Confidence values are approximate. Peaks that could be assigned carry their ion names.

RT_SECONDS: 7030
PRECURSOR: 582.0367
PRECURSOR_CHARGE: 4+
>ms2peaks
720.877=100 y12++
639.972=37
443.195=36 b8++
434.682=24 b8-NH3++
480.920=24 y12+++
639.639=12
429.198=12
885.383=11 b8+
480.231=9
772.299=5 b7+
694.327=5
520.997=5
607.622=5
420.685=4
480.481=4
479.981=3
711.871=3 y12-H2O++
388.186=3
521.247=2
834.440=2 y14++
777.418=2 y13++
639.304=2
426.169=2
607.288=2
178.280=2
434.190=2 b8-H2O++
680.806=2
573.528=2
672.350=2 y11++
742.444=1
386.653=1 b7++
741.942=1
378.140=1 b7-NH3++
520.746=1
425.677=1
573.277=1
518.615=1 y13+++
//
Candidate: GNHDAYNIPSLESIANYYRK, low, 60%
Precursor neutral mass: 2324.118 Da

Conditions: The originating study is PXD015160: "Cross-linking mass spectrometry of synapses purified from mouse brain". The biological material was derived from Mus musculus. Sample conditions: material: hippocampal synaptosomes; treatment: DSSO cross-linking. The digestion used trypsin. Fragmentation was carried out by CID, with LTQ Orbitrap as the instrument.